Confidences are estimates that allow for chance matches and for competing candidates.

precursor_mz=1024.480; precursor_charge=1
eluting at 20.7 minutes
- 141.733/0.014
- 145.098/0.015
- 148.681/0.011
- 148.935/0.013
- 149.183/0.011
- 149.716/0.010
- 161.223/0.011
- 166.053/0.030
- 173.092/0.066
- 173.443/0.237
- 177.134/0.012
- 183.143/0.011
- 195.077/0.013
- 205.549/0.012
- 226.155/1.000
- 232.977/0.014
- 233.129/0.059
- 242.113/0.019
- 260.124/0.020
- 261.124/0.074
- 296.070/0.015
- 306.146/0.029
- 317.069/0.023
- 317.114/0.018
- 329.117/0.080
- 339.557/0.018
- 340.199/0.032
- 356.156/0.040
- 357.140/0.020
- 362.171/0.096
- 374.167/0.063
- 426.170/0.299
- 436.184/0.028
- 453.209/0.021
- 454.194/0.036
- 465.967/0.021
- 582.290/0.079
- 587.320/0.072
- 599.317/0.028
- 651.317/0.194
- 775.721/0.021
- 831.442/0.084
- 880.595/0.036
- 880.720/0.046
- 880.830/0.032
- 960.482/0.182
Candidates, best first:
- TASNPKPYM[Oxidation]: 0.99
Chemical formula: C44H69N11O15S; Monoisotopic mass: 1023.4695 Da; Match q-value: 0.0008; Protein match: DmX-like protein 2 (DMXL2, Q8TDJ6); Position in protein: 2838-2846; Residues whose order the peaks leave open: T1-A2, P5-K6
Fragment assignments:
* 145.098 = a2
* 166.053 = y1
* 173.092 = b2
* 260.124 = b3
* 329.117 = y2
* 340.199 = internal NPK
* 356.156 = b4-H2O
* 357.140 = b4-NH3
* 362.171 = y3-CH4SO
* 374.167 = b4
* 426.170 = y3
* 453.209 = b5-H2O
* 454.194 = b5-NH3
* 582.290 = b6-NH3
* 587.320 = y5-CH4SO
* 599.317 = b6
* 651.317 = y5
* 960.482 = prec-CH4SO

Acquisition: Taxon: Homo sapiens. Peptides analyzed as is, no protease digest. Acquisition was done on Orbitrap Fusion.